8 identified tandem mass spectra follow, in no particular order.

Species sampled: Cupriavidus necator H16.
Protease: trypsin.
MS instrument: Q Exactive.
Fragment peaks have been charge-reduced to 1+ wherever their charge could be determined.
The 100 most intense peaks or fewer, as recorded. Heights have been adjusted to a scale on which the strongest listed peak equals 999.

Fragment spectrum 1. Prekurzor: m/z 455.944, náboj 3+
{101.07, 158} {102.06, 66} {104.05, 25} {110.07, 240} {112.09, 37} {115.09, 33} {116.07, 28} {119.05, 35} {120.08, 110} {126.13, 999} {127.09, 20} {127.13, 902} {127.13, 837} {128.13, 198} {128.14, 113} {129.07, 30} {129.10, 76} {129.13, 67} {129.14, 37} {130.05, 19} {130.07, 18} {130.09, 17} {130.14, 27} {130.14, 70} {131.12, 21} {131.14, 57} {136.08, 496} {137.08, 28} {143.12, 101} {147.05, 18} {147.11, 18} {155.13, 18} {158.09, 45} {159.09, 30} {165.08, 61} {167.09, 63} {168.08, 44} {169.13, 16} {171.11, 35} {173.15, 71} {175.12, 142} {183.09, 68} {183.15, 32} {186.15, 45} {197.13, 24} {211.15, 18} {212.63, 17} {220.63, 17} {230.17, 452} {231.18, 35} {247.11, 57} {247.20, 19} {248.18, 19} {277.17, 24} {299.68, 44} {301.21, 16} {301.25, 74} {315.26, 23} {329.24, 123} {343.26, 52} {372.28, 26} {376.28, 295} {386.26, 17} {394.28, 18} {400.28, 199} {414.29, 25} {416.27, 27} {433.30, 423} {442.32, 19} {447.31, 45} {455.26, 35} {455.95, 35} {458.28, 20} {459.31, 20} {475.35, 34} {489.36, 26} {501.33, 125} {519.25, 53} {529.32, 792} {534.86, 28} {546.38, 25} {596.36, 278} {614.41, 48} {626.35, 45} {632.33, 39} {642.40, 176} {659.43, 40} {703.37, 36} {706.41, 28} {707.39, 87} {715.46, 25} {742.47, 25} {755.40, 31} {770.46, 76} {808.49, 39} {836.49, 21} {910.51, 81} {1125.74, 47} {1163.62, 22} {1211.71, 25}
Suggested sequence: (tmt)-VAELQYGK(tmt)
Match probability: 0.99
Fragment matches: 126.13: tag reporter | 127.13: tag reporter | 127.13: tag reporter | 529.32: b3 | 136.08: immonium Y | 230.17: whole tag | 433.30: y2 | 376.28: y1 | 596.36: y3 | 400.28: b2 | 128.13: tag reporter | 642.40: b4 | 101.07: immonium Q | 501.33: a3 | 329.24: b1 | 128.14: tag reporter | 707.39: y4-NH3 | 770.46: b5 | 301.25: a1 | 130.14: tag reporter | 129.13: tag reporter | 102.06: immonium E | 131.14: tag reporter | 614.41: a4 | 129.14: tag reporter | 231.18: whole tag M+1 | 706.41: y4-H2O | 137.08: immonium Y M+1 | 416.27: y2-NH3 | 130.14: tag reporter | 372.28: a2 | 742.47: a5

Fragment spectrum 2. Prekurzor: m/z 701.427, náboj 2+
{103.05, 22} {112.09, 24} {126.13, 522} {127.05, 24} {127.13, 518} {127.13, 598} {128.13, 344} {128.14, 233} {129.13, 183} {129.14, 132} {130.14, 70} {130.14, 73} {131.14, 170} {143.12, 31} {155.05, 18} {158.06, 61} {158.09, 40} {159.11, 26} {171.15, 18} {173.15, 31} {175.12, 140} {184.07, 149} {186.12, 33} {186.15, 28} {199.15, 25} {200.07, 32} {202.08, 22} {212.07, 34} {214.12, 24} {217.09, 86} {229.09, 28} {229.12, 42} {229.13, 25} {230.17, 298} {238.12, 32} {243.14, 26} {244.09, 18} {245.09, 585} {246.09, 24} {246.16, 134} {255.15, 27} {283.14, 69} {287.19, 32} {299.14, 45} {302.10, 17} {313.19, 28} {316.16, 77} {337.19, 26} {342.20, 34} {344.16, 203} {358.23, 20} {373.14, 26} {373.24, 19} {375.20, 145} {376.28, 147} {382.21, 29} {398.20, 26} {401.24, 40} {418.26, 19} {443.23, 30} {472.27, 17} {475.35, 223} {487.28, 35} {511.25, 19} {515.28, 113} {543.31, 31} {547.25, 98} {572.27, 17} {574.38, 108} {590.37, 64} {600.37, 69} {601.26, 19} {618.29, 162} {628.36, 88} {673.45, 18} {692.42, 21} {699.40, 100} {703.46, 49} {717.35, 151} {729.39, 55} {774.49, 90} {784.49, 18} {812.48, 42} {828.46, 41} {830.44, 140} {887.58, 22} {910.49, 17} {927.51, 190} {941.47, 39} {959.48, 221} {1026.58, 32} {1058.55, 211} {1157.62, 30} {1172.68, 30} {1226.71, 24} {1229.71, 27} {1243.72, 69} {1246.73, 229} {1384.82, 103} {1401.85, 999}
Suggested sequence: (tmt)-GNNIALDVK(tmt)
Match probability: 0.99
Fragment matches: 1401.85: p | 127.13: tag reporter | 126.13: tag reporter | 127.13: tag reporter | 128.13: tag reporter | 230.17: whole tag | 128.14: tag reporter | 475.35: y2 | 927.51: b7 | 129.13: tag reporter | 131.14: tag reporter | 376.28: y1 | 129.14: tag reporter | 515.28: b3 | 699.40: b5 | 774.49: y5 | 628.36: b4 | 130.14: tag reporter | 130.14: tag reporter | 600.37: a4 | 590.37: y3 | 703.46: y4 | 812.48: b6 | 401.24: b2 | 487.28: a3 | 1026.58: b8 | 287.19: b1 | 887.58: y6 | 692.42: p-H2O²⁺ | 373.24: a2 | 784.49: a6 | 910.49: b7-NH3

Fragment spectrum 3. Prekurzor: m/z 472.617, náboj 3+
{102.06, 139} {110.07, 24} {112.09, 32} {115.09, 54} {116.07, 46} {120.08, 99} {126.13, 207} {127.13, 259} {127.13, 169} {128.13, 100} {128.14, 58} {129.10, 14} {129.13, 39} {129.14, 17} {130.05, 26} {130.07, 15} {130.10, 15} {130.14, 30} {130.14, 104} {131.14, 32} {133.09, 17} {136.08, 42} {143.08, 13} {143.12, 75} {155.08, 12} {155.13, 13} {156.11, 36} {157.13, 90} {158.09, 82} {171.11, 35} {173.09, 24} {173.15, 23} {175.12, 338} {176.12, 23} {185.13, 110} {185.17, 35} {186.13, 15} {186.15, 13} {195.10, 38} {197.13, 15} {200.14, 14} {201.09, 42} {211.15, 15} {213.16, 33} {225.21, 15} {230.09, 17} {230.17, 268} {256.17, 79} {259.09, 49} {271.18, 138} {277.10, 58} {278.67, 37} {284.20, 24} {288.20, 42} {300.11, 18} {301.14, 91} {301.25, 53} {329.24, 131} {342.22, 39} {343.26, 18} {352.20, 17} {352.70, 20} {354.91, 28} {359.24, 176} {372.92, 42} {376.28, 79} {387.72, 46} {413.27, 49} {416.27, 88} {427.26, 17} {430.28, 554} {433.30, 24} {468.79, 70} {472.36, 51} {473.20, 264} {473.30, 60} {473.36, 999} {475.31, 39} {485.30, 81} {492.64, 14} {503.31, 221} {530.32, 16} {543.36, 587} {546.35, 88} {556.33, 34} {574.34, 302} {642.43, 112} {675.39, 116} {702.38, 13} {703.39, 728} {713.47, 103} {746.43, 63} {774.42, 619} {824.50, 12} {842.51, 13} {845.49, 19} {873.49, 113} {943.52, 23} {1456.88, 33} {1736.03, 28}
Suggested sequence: (tmt)-VSSAEAVLAALR
Match probability: 0.99
Fragment matches: 703.39: b5 | 774.42: b6 | 543.36: y5 | 430.28: y4 | 175.12: y1 | 574.34: b4 | 230.17: whole tag | 127.13: tag reporter | 503.31: b3 | 126.13: tag reporter | 359.24: y3 | 127.13: tag reporter | 102.06: immonium E | 271.18: y2-NH3 | 329.24: b1 | 675.39: a5 | 873.49: b7 | 642.43: y6 | 185.13: int(LA) | 130.14: tag reporter | 713.47: y7 | 128.13: tag reporter | 157.13: int(LA-CO) | 546.35: a4 | 416.27: b2 | 158.09: y1-NH3 | 485.30: b3-H2O | 256.17: int(LAA) | 143.12: int(AV-CO) | 746.43: a6 | 128.14: tag reporter | 115.09: int(AA-CO) | 301.25: a1 | 201.09: int(AE) | 288.20: y2 | 129.13: tag reporter | 475.31: a3 | 342.22: y3-NH3 | 171.11: int(AV) | 185.17: int(VL-CO) | 556.33: b4-H2O | 213.16: int(VL) | 112.09: immonium R-NH3 | 131.14: tag reporter | 130.14: tag reporter | 284.20: int(AVL) | 173.09: int(AE-CO) | 176.12: y1 M+1 | 845.49: a7 | 129.14: tag reporter | 186.13: int(LA) M+1 | 842.51: y8 | 143.08: int(AA) | 824.50: y8-H2O

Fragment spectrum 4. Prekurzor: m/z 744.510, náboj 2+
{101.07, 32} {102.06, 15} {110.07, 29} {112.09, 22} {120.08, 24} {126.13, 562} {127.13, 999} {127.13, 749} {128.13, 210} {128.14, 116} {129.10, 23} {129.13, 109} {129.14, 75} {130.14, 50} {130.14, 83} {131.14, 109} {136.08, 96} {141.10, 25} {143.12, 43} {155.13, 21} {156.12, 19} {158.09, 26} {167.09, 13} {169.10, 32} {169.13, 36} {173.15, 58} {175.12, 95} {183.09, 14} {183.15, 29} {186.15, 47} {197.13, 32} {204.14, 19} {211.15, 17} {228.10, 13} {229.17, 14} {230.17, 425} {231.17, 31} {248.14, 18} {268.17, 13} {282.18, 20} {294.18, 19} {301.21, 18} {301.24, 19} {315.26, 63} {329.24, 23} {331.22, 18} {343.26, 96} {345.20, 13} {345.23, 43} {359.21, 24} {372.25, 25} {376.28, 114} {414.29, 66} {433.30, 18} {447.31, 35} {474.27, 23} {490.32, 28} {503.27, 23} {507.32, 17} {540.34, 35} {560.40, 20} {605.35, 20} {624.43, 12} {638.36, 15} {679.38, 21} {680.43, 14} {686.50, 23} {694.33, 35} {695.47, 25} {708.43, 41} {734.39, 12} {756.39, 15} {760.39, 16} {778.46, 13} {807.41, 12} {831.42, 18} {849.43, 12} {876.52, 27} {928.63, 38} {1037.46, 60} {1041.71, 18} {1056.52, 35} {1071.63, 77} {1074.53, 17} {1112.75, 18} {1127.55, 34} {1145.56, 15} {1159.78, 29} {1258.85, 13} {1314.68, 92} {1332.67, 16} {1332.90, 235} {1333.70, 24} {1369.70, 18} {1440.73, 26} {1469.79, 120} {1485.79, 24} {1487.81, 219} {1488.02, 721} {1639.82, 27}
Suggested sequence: (tmt)-VK(tmt)LEIAK(tmt)
Match probability: 0.90
Fragment matches: 127.13: tag reporter | 127.13: tag reporter | 1488.02: p | 126.13: tag reporter | 230.17: whole tag | 128.13: tag reporter | 128.14: tag reporter | 376.28: y1 | 131.14: tag reporter | 129.13: tag reporter | 130.14: tag reporter | 129.14: tag reporter | 130.14: tag reporter | 345.23: y4²⁺ | 928.63: b4 | 447.31: y2 | 231.17: whole tag M+1 | 1159.78: y6 | 686.50: b2 | 329.24: b1 | 560.40: y3 | 301.24: a1 | 1112.75: b6 | 1041.71: b5 | 102.06: immonium E

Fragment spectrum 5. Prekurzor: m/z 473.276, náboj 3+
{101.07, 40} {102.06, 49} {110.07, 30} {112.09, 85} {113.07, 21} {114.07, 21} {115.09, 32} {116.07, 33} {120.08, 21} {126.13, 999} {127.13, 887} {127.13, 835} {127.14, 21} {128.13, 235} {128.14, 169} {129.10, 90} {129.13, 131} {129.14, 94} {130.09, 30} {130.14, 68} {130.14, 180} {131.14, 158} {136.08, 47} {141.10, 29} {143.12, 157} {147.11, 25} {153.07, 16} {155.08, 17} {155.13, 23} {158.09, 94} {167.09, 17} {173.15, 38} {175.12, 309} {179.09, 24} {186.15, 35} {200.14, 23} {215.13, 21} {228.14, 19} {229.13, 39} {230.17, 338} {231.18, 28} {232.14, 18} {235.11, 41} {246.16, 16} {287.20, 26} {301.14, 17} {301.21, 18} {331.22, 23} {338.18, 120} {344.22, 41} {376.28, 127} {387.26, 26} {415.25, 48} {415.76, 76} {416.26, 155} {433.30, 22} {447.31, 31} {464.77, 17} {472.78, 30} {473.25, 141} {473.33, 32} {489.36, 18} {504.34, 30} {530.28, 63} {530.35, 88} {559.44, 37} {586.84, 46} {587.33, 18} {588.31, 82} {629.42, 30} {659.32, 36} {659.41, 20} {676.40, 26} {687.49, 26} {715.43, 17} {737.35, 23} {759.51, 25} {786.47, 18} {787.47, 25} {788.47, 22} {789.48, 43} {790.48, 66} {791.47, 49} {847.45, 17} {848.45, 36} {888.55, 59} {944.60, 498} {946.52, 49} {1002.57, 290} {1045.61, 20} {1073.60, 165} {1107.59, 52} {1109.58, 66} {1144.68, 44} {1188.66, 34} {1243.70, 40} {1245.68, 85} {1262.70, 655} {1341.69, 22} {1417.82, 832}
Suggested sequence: (tmt)-K(tmt)QDGDAVAR
Match probability: 0.99
Fragment matches: 126.13: tag reporter | 127.13: tag reporter | 127.13: tag reporter | 1417.82: p | 230.17: whole tag | 175.12: y1 | 1002.57: b5 | 128.13: tag reporter | 130.14: tag reporter | 128.14: tag reporter | 1073.60: b6 | 131.14: tag reporter | 416.26: y4 | 129.13: tag reporter | 129.14: tag reporter | 158.09: y1-NH3 | 112.09: immonium R-NH3 | 588.31: y6 | 415.76: b3²⁺ | 130.14: tag reporter | 586.84: b7²⁺ | 1243.70: b8 | 101.07: immonium Q | 229.13: y2-NH3 | 559.44: a1 | 231.18: whole tag M+1 | 687.49: a2 | 127.14: tag reporter | 1045.61: a6 | 246.16: y2

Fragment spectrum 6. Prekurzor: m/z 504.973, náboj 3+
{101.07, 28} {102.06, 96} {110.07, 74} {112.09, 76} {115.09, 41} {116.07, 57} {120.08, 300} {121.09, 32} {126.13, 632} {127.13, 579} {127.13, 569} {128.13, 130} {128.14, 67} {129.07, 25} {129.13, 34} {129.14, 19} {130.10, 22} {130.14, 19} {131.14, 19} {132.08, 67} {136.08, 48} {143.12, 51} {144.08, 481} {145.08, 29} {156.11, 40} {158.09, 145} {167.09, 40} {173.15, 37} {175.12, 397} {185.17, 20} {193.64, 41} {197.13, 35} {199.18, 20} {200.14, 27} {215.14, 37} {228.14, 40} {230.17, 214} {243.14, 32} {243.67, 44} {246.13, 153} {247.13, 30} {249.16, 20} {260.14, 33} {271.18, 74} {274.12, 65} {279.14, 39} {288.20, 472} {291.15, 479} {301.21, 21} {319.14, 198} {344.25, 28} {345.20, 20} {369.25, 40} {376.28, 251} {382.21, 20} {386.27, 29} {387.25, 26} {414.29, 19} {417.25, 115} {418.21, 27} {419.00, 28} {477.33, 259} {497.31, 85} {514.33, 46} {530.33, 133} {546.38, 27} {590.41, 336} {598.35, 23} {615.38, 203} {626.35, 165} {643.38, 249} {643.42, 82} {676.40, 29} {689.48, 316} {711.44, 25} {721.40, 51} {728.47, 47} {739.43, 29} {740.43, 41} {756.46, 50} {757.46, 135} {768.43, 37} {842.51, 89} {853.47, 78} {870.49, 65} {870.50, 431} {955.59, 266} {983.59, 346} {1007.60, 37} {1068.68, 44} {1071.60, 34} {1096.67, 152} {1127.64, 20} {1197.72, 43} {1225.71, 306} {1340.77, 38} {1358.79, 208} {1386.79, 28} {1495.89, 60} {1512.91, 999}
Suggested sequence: (tmt)-RQEINLIELR
Match probability: 0.99
Fragment matches: 1512.91: p | 126.13: tag reporter | 127.13: tag reporter | 127.13: tag reporter | 288.20: y2 | 870.50: b5 | 175.12: y1 | 983.59: b6 | 1225.71: b8 | 955.59: a6 | 643.38: b3 | 230.17: whole tag | 615.38: a3 | 626.35: b3-NH3 | 1096.67: b7 | 158.09: y1-NH3 | 757.46: y6 | 530.33: y4 | 128.13: tag reporter | 417.25: y3 | 102.06: immonium E | 842.51: a5 | 497.31: b2-NH3 | 643.42: y5 | 853.47: b5-NH3 | 112.09: immonium R-NH3 | 271.18: y2-NH3 | 128.14: tag reporter | 756.46: b4 | 728.47: a4 | 514.33: b2 | 1068.68: a7 | 1197.72: a8 | 193.64: b1²⁺ | 740.43: y6-NH3 | 129.13: tag reporter | 386.27: b1 | 739.43: b4-NH3 | 101.07: immonium Q | 249.16: b2-NH3²⁺ | 1127.64: y9 | 129.14: tag reporter | 131.14: tag reporter | 130.14: tag reporter

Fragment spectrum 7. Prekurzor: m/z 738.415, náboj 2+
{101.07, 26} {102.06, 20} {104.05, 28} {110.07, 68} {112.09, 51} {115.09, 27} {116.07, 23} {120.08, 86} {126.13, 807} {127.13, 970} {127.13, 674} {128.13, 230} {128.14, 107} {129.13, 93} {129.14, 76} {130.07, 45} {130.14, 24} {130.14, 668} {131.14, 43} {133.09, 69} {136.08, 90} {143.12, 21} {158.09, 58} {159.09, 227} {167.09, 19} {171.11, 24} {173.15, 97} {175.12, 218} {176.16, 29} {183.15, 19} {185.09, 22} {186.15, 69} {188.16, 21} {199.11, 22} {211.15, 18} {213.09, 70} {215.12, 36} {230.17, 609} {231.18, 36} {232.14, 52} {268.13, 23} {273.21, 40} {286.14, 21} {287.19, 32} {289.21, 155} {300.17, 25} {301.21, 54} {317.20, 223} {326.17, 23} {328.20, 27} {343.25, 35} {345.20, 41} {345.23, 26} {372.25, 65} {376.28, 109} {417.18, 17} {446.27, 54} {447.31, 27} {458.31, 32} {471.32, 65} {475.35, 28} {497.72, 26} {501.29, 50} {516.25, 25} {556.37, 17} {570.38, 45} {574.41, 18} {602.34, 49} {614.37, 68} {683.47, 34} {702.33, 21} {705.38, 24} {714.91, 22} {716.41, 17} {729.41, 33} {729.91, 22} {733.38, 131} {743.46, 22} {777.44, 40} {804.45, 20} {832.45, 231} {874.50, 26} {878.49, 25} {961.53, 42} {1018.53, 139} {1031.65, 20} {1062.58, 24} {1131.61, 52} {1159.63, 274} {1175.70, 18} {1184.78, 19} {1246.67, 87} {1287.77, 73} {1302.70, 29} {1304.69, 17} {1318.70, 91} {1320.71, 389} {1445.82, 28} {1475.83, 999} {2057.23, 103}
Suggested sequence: (tmt)-SPTSMVWLIGR
Match probability: 0.99
Fragment matches: 1475.83: p | 127.13: tag reporter | 126.13: tag reporter | 127.13: tag reporter | 130.14: tag reporter | 230.17: whole tag | 1159.63: y10 | 832.45: b6 | 128.13: tag reporter | 159.09: immonium W | 317.20: b1 | 175.12: y1 | 289.21: a1 | 1018.53: b7 | 733.38: b5 | 128.14: tag reporter | 129.13: tag reporter | 129.14: tag reporter | 158.09: y1-NH3 | 232.14: y2 | 1131.61: b8 | 112.09: immonium R-NH3 | 602.34: b4 | 131.14: tag reporter | 961.53: y8 | 215.12: y2-NH3 | 231.18: whole tag M+1 | 729.41: p-H2O²⁺ | 458.31: y4 | 104.05: immonium M | 328.20: y3-NH3 | 345.23: y3 | 874.50: y7 | 516.25: int(PTSMV) | 130.14: tag reporter | 705.38: a5 | 1062.58: y9 | 268.13: int(PTS-H2O) | 729.91: p-H2O²⁺ M+1 | 743.46: y6 | 702.33: int(PTSMVW) | 286.14: int(PTS) | 804.45: a6 | 417.18: int(PTSM)

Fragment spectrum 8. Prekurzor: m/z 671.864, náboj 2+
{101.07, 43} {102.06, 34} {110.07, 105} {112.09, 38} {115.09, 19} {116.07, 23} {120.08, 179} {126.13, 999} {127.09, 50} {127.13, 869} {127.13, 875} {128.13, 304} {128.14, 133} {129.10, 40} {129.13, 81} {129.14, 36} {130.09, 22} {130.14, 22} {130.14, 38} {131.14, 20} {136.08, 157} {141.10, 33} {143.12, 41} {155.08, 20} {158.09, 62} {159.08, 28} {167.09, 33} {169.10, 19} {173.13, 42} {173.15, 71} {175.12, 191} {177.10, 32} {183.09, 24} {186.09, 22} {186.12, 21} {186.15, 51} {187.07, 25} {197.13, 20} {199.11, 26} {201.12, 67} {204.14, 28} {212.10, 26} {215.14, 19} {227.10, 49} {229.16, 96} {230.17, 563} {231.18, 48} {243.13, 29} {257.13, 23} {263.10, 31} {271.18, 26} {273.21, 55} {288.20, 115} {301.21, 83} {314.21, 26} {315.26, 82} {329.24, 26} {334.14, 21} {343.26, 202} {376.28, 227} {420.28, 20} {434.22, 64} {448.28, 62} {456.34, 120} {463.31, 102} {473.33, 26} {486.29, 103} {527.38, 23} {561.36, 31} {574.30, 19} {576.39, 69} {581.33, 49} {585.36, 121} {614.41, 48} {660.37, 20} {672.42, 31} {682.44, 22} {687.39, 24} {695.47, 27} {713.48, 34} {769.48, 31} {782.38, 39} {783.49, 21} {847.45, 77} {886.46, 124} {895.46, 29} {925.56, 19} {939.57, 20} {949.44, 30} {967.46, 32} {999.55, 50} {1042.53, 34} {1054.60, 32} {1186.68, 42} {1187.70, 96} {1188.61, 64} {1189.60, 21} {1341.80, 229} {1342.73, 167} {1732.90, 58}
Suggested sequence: (tmt)-AFIC(cam)MDK(tmt)
Match probability: 0.99
Fragment matches: 126.13: tag reporter | 127.13: tag reporter | 127.13: tag reporter | 230.17: whole tag | 128.13: tag reporter | 376.28: y1 | 120.08: immonium F | 1342.73: p | 128.14: tag reporter | 301.21: b1 | 129.13: tag reporter | 448.28: b2 | 273.21: a1 | 231.18: whole tag M+1 | 782.38: y4 | 130.14: tag reporter | 129.14: tag reporter | 1042.53: y6 | 967.46: b6 | 561.36: b3 | 895.46: y5 | 130.14: tag reporter | 131.14: tag reporter | 420.28: a2